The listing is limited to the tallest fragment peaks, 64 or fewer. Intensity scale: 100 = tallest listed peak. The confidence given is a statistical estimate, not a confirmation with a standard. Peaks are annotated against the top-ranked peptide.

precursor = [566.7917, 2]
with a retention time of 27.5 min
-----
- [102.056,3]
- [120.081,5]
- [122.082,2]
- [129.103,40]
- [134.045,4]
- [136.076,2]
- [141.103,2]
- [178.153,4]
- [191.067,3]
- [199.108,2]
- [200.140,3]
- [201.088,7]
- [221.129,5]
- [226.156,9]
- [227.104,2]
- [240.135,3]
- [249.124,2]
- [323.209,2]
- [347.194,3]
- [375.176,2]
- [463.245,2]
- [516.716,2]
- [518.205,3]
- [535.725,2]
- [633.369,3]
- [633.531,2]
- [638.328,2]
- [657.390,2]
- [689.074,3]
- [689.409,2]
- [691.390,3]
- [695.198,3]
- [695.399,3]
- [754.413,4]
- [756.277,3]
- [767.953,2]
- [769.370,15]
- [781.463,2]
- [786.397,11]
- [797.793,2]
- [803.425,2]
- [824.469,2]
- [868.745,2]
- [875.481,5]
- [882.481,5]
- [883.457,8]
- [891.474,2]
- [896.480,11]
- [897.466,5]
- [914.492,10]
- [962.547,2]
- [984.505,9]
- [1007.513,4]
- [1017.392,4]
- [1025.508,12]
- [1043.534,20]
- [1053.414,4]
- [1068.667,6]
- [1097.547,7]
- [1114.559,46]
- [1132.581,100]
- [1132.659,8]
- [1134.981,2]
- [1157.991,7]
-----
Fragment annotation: 1132.581 is parent; 1043.534 is b8; 769.370 is b6-NH3; 786.397 is b6; 896.480 is b7-H2O; 914.492 is b7; 201.088 is y2-H2O; 875.481 is y7; 897.466 is b7-NH3; 347.194 is y3; 102.056 is imm E; 638.328 is b5-NH3
Rank 1: QEQRIMKEA [high]
Modifications: none
Molecular formula: C46H81N15O16S
Calculated monoisotopic mass: 1131.5706 Da
Precursor error: -1.6 ppm
Intensity explained: 42%
Cleavages seen: 4 of 8
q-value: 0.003
Order taken from the database: Q1-E2, Q3-M6

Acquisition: Organism: Homo sapiens. Sample conditions: strain: HCT116; material: colon cancer cells. Digestion protocol: none (no protease). The mass spectrometer used for acquisition was Orbitrap Fusion Lumos.